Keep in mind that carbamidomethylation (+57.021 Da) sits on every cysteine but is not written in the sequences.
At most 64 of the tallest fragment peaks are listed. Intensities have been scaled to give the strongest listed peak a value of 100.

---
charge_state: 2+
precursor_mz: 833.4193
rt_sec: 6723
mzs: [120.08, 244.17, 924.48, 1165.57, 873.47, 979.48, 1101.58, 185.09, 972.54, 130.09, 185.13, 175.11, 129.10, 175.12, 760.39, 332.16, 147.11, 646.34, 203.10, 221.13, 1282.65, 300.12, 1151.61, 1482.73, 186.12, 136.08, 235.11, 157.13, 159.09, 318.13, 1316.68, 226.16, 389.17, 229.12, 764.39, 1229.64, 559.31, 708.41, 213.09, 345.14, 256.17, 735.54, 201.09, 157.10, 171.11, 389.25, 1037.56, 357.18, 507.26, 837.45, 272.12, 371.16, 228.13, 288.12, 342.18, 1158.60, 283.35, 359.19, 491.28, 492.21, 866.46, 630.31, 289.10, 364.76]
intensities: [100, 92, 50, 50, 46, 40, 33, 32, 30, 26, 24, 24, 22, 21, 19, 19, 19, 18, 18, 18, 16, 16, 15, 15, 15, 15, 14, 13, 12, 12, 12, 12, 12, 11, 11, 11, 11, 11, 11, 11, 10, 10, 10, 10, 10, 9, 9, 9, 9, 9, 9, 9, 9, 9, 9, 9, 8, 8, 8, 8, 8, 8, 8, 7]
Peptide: TTFSQEVLNSLSDPK
Estimated probability: 99%
Mods: none; Elemental formula: C72H116N18O27; Calculated mass: 1664.8257 Da; Precursor mass error: -1.0 ppm; Explained intensity: 55%; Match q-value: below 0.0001; Protein's organism: Dicentrarchus labrax; Residues whose order the peaks leave open: L11-S12
Ion assignments: 120.08 immonium F, 129.10 y(1)-H2O, 130.09 y(1)-NH3, 147.11 y(1), 175.11 a(2), 185.09 b(2)-H2O, 203.10 b(2), 213.09 int. DP, 226.16 y(2)-H2O, 228.13 int. LN, 229.12 int. EV, 235.11 int. FS, 244.17 y(2), 300.12 int. SDP, 332.16 b(3)-H2O, 345.14 int. SQE, 357.18 int. QEV, 359.19 y(3), 492.21 int. FSQE, 559.31 y(5), 646.34 y(6), 760.39 y(7), 873.47 y(8), 972.54 y(9), 1101.58 y(10), 1229.64 y(11), 1316.68 y(12)

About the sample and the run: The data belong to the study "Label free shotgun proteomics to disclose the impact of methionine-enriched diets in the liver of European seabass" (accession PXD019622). The sample derives from Dicentrarchus labrax. Conditions of this sample: material: liver; time: 85 days of feeding. The protease used was trypsin. Data acquired on Q Exactive.